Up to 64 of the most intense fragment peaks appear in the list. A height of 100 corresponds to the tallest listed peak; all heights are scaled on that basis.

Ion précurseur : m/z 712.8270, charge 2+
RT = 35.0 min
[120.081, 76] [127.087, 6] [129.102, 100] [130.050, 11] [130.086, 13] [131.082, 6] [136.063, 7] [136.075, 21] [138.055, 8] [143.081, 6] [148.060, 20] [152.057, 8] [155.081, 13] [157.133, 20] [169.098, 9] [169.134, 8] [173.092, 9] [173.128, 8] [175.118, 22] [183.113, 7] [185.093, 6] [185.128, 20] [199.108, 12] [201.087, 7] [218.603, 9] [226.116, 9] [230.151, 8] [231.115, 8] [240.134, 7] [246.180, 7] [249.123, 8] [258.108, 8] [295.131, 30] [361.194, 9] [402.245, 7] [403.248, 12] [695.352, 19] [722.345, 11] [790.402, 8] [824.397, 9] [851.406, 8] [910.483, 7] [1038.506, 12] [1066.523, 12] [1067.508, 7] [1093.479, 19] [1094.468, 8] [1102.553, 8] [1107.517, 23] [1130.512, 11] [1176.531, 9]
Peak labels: 148.060 = y1 | 295.131 = y2 | 722.345 = y6 | 851.406 = y7 | 1093.479 = y9 | 185.128 = b2 | 1130.512 = b10 | 130.050 = y1-H2O | 1176.531 = y10-CH4SO | 1066.523 = b10-CH4SO | 157.133 = a2 | 120.081 = immonium F
Proposed peptides:
- LAM(ox)NQERAAEFE, probability 0.99
Monoisotopic mass: 1423.6402 Da | Precursor mass error: -0.5 ppm | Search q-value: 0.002 | Observed mass: 1423.639 Da | Order not fixed by the main ion series: L1-A2, N4-Q5, R7-E10

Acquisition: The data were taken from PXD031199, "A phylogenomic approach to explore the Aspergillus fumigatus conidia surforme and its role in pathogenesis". Conditions of this sample: material: conidial surface peptides (trypsin shaving); medium: potato dextrose agar. Proteolytic enzyme: trypsin. The measurements were made on Q Exactive HF.